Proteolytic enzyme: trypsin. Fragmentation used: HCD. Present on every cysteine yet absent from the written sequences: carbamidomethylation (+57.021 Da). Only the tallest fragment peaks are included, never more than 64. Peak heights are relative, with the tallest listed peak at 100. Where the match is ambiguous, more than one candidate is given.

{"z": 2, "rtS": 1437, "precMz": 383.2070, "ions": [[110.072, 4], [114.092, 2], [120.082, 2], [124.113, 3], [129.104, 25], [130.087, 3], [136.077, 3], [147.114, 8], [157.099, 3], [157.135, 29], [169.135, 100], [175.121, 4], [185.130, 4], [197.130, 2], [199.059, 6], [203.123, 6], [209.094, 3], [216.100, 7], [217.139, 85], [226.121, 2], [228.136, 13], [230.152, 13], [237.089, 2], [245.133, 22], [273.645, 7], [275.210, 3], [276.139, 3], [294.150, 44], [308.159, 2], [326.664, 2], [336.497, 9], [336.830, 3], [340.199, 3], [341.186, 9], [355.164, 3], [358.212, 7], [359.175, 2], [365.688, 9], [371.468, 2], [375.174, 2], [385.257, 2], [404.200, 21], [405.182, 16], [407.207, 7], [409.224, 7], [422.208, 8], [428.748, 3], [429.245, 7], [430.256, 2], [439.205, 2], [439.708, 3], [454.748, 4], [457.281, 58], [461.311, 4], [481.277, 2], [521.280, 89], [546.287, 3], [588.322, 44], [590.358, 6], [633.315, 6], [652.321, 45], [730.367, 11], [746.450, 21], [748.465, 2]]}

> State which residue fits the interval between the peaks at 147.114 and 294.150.
gap=147.036; residue=methionine (M) with oxidation; residue mass=147.035

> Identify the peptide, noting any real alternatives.
LMVQM(+15.99)K, confident

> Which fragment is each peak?
129.10 y(1)-18 | 130.09 y(1)-17 | 147.11 y(1) | 217.14 a(2) | 230.15 y(2)-64 | 245.13 b(2) | 276.14 y(2)-18 | 294.15 y(2) | 326.66 y(5)^2+ | 358.21 y(3)-64 | 359.18 internal MVQ | 375.17 internal VQM(+15.99) | 404.20 y(3)-18 | 405.18 y(3)-17 | 422.21 y(3) | 457.28 y(4)-64 | 521.28 y(4) | 588.32 y(5)-64 | 652.32 y(5)

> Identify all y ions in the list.
y1, y2, y3, y4 and y5.

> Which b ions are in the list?
b2.

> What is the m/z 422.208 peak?
m/z 422.208: y(3), the last 3 residues (QMK), charge 1+.